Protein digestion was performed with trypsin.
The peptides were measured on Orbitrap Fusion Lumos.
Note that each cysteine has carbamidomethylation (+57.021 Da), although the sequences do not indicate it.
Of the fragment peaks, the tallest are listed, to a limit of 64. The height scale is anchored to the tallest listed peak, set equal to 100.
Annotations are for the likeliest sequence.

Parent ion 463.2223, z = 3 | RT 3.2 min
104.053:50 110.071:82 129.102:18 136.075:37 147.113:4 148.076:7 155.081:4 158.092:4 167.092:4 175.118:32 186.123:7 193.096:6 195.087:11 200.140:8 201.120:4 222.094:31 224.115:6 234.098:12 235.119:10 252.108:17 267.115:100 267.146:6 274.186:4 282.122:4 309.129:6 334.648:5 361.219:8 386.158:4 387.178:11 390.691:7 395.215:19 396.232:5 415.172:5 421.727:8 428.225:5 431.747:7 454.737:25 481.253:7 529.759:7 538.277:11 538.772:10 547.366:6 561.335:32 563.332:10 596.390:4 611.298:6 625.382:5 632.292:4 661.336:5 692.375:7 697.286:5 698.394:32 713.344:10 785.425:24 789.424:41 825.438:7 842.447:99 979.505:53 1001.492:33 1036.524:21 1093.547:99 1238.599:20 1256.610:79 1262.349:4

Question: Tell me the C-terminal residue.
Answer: Arginine, symbol R.

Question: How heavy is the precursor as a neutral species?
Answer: Computed: 1386.645 Da. Method: (m/z − 1.00728) × 3.

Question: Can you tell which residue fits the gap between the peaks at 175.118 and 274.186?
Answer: The spacing comes out at 99.068. That corresponds to valine (V), residue mass 99.068.

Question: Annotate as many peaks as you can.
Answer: 175.118 is y1 +R, 274.186 is y2 +V, 361.219 is y3 +S, 561.335 is y5 +VT, 698.394 is y6 +H, 785.425 is y7 +S, 842.447 is y8 +G, 421.727 is y8^2, 979.505 is y9 +H, 1036.524 is y10 +G, 1093.547 is y11 +G, 1256.610 is y12 +Y, 158.092 is y1-17, 481.253 is y9-18^2, 538.277 is y11-18^2, 1238.599 is y12-18, 267.115 is a2, 167.092 is int GH-28, 195.087 is int GH, 252.108 is int GGH, 309.129 is int GGHG, 415.172 is int YGGH, 104.053 is imm. M, 110.071 is imm. H, 136.075 is imm. Y

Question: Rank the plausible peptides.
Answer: MYGGHGSHVTSVR (99%)

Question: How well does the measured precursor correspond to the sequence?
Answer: The calculated value is m/z 463.2227, and the resulting error is -0.9 ppm.